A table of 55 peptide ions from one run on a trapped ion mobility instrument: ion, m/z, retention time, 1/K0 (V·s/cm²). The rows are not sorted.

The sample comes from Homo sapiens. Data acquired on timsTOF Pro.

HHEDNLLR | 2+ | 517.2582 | 8.3 min | 0.847
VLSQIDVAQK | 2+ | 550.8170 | 37.3 min | 0.872
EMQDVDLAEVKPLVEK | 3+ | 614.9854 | 61.0 min | 0.942
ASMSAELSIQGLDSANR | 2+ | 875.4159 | 61.3 min | 1.084
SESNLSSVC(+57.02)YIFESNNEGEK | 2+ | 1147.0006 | 66.6 min | 1.218
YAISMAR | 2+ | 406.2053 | 32.9 min | 0.775
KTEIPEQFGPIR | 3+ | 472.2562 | 47.1 min | 0.788
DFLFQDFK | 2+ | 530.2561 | 76.8 min | 0.863
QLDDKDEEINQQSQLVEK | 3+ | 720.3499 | 38.9 min | 0.885
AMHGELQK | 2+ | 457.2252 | 0.7 min | 0.821
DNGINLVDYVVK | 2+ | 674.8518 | 76.0 min | 0.965
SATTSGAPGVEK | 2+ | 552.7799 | 17.1 min | 0.865
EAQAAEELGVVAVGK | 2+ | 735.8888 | 52.5 min | 1.077
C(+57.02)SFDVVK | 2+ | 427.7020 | 33.8 min | 0.792
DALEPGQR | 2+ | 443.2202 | 19.7 min | 0.777
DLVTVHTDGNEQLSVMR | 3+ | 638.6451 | 55.8 min | 0.837
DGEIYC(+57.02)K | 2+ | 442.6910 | 20.5 min | 0.790
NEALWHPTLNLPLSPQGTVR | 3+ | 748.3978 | 77.9 min | 0.902
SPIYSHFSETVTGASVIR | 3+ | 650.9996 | 59.1 min | 0.939
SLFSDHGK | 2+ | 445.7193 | 18.6 min | 0.790
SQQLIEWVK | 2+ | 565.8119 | 56.7 min | 0.885
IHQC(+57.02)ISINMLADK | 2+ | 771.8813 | 51.1 min | 1.024
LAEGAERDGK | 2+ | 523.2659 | 43.3 min | 0.845
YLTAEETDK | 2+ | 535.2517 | 23.0 min | 0.857
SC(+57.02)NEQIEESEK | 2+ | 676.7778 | 17.9 min | 0.945
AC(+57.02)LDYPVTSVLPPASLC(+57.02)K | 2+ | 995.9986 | 77.8 min | 1.193
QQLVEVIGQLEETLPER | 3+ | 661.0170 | 91.1 min | 0.914
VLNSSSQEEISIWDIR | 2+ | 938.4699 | 74.6 min | 1.114
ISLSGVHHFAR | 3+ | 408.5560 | 30.8 min | 0.761
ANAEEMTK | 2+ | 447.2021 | 4.8 min | 0.775
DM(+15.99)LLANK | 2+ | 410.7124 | 23.8 min | 0.773
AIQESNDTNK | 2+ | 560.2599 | 0.4 min | 0.850
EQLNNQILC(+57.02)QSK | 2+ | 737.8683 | 38.5 min | 1.000
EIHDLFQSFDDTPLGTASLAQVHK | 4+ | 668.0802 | 81.9 min | 0.932
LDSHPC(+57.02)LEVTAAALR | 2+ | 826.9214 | 52.9 min | 1.058
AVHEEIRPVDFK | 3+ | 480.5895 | 33.8 min | 0.825
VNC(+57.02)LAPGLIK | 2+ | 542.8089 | 48.4 min | 0.872
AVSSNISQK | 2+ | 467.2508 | 10.8 min | 0.794
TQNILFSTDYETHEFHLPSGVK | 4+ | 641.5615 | 70.8 min | 0.895
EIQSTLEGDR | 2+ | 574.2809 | 29.9 min | 0.872
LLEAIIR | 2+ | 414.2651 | 61.0 min | 0.784
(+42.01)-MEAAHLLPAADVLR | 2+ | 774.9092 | 83.4 min | 1.073
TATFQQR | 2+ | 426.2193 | 10.8 min | 0.774
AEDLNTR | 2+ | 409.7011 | 8.4 min | 0.758
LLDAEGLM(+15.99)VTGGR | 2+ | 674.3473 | 53.2 min | 0.952
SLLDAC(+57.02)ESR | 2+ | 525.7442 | 34.3 min | 0.862
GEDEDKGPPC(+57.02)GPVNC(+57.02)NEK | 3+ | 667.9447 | 24.1 min | 0.820
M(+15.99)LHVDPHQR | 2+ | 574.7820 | 14.5 min | 0.886
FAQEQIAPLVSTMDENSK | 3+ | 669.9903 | 66.8 min | 0.955
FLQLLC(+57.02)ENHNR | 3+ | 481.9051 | 47.2 min | 0.783
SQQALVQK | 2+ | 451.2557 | 13.0 min | 0.799
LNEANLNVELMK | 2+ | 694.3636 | 58.1 min | 0.977
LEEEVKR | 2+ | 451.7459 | 11.3 min | 0.802
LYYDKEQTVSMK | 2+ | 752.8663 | 34.4 min | 1.028
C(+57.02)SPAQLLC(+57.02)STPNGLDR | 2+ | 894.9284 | 64.9 min | 1.081